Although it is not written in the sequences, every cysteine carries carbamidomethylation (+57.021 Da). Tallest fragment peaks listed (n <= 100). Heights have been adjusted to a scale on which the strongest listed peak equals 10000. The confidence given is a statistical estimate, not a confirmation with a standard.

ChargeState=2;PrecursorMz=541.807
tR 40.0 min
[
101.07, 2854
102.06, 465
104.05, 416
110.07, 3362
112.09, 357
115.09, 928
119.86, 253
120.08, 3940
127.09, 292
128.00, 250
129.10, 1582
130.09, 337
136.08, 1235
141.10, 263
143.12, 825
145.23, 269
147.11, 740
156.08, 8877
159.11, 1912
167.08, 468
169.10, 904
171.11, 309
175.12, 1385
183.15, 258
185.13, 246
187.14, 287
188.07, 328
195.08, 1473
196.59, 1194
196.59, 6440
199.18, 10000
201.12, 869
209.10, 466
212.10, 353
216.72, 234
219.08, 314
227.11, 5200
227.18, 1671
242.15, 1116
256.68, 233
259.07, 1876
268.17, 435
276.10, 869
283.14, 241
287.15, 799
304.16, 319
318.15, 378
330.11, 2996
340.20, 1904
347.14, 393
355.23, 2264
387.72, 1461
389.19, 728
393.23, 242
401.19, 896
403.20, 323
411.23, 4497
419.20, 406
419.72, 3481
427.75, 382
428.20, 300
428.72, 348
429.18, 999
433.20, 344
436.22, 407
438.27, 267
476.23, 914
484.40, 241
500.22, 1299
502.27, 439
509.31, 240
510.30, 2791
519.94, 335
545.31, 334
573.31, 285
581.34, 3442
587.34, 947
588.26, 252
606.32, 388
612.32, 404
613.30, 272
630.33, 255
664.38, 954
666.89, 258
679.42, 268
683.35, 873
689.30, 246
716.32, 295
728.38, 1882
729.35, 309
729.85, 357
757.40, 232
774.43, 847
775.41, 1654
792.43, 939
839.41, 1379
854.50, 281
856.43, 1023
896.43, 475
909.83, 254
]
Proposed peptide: LIQM[Oxidation]AVALAH (confidence 0.99)
Theoretical neutral mass: 1081.5954 Da | Explained intensity: 53% | Cleavages seen: 8 of 9 | Protein: 2',5'-phosphodiesterase 12 (PDE12, Q6L8Q7) | Taxon: Homo sapiens | Neutral mass: 1081.599 Da
Ion assignments: 101.07 (imm Q) | 104.05 (imm M) | 110.07 (imm H) | 143.12 (AV-CO internal) | 156.08 (y1) | 171.11 (AV internal) | 185.13 (AL internal) | 199.18 (a2) | 209.10 (y2-H2O) | 219.08 (M[Oxidation]A internal) | 227.11 (y2) | 227.18 (b2) | 242.15 (IQ internal) | 276.10 (QM[Oxidation] internal) | 318.15 (M[Oxidation]AV internal) | 340.20 (y3) | 347.14 (QM[Oxidation]A internal) | 355.23 (b3) | 389.19 (IQM[Oxidation] internal) | 393.23 (y4-H2O) | 411.23 (y4) | 428.72 (y8++) | 438.27 (b4-CH4SO) | 502.27 (b4) | 509.31 (b5-CH4SO) | 510.30 (y5) | 545.31 (a5) | 573.31 (b5) | 581.34 (y6) | 664.38 (y7-CH4SO) | 679.42 (b7-CH4SO) | 728.38 (y7) | 792.43 (y8-CH4SO) | 839.41 (y8-NH3) | 856.43 (y8)

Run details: Derived from Homo sapiens. Sample details: strain: HEK293; material: cells; fraction: 03. Dissociation method: HCD.